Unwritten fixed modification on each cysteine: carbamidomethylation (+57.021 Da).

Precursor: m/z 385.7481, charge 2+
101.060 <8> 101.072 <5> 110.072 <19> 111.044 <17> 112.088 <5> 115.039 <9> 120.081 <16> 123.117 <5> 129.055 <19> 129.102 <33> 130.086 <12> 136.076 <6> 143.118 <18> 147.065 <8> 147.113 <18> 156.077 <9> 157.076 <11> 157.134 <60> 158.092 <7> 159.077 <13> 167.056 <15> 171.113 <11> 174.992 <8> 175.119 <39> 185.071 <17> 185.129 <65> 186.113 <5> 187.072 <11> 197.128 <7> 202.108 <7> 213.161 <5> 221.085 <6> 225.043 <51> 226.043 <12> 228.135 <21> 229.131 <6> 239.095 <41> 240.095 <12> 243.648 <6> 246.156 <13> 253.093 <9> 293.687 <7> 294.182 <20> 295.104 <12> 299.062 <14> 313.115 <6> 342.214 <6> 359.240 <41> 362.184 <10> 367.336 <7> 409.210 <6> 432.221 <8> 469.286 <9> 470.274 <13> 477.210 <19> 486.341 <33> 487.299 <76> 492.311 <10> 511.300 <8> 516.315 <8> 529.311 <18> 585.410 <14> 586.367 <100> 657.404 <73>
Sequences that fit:
1. LAVQIAR (high, 99%)
Chemical formula: C34H63N11O9 | Explained intensity: 49% | Backbone bonds with an ion: 6 of 6 | From protein: Cytokinin riboside 5'-monophosphate phosphoribohydrolase (C7S16_6409, A0AAW9CQT2) | Position in protein: 63-69 | Species: Burkholderia thailandensis | Order not shown by the fragments: none
Ions assigned:
ion	m/z
y1	175.119
y2	246.156
y3	359.240
y4	487.299
y5	586.367
y5²⁺	293.687
y6	657.404
b2	185.129
y1-NH3	158.092
y2-NH3	229.131
y3-NH3	342.214
y4-H2O	469.286
y4-NH3	470.274
a2	157.134
internal-AV-CO	143.118
internal-AV	171.113
internal-VQ	228.135
immonium Q	101.072
immonium R-NH3	112.088

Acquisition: Organisms in this study: Homo sapiens and Burkholderia thailandensis. Recorded for this sample: extract: total lysate (input); fraction: gel band 9. Digestion enzyme: trypsin. Mass spectrometer used: Q Exactive.